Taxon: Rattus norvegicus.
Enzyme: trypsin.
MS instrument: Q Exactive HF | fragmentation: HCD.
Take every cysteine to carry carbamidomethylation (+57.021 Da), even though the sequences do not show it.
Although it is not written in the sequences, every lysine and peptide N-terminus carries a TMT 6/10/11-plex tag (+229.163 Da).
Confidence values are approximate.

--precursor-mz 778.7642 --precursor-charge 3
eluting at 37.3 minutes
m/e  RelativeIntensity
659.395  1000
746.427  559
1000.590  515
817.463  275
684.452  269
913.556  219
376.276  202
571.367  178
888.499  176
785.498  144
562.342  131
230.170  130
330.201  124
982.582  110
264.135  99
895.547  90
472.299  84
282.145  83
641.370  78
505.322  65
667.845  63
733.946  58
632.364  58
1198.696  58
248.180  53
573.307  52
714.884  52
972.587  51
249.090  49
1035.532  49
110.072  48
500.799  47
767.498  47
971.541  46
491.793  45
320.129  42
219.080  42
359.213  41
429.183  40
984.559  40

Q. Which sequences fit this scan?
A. EIVLTQSPTTM(ox)AASPGEK
Posterior probability: 99%

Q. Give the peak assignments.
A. 659.395 [y4]; 746.427 [y5]; 1000.590 [b7]; 817.463 [y6]; 684.452 [b4]; 913.556 [b6]; 376.276 [y1]; 571.367 [b3]; 888.499 [y7]; 785.498 [b5]; 562.342 [y3]; 230.170 [cleaved tag]; 330.201 [y4++]; 982.582 [b7-H2O]; 895.547 [b6-H2O]; 472.299 [b2]; 505.322 [y2]; 667.845 [y11++]; 1198.696 [b9]; 249.090 [internal TM(ox)]; 1035.532 [y8]; 767.498 [b5-H2O]; 971.541 [y8-CH4SO]; 320.129 [internal TM(ox)A]; 219.080 [internal M(ox)A]; 359.213 [b1]

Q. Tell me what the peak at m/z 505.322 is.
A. m/z 505.322: y2, the last 2 residues (EK), charge 1+.

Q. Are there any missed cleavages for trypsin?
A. No missed sites.

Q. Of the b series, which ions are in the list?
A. b1, b2, b3, b4, b5, b6, b7 and b9.